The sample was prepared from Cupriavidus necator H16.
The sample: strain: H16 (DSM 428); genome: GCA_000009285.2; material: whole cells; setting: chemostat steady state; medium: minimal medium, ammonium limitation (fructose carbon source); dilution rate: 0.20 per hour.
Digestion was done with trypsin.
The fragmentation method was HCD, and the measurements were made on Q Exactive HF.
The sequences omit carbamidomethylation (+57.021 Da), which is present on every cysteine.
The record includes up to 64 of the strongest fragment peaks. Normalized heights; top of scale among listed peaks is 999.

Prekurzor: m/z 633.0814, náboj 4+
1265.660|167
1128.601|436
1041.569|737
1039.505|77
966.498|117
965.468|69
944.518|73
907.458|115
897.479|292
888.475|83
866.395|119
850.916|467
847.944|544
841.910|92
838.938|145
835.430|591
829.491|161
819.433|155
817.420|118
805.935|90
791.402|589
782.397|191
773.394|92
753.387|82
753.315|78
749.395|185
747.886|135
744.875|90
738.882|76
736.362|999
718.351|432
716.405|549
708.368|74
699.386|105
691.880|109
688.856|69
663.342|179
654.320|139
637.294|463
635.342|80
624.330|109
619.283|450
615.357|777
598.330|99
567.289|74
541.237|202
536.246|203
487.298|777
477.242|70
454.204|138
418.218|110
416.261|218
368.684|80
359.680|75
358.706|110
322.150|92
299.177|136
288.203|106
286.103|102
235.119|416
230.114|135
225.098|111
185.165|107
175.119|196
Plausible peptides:
1. PHSVDTVVLSTQHSPDITQAQIR (confident)
Chemical formula: C108H177N33O37 | Intensity explained: 83% | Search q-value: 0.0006 | From protein: S-adenosylmethionine synthase (metK, Q0KF39) | Position in protein: 181-203 | Neutral mass: 2528.296 Da
What each peak is: 175.119 is y1, 225.098 is int HS, 230.114 is int TQ, 235.119 is b2, 288.203 is y2, 322.150 is b3, 358.706 is y6^2, 359.680 is b7-18^2, 368.684 is b7^2, 416.261 is y3, 418.218 is b8^2, 454.204 is int STQH, 487.298 is y4, 536.246 is b5, 598.330 is y5-17, 615.357 is y5, 619.283 is b6-18, 624.330 is y11-18^2, 637.294 is b6, 708.368 is a7, 716.405 is y6, 718.351 is b7-18, 736.362 is b7, 738.882 is y13-18^2, 744.875 is b14^2, 747.886 is y13^2, 782.397 is y14-18^2, 791.402 is y14^2, 817.420 is b8-18, 829.491 is y7, 835.430 is b8, 838.938 is y15-18^2, 841.910 is b16-18^2, 847.944 is y15^2, 850.916 is b16^2, 888.475 is y16-18^2, 897.479 is y16^2, 907.458 is b17^2, 944.518 is y8, 1041.569 is y9, 1128.601 is y10, 1265.660 is y11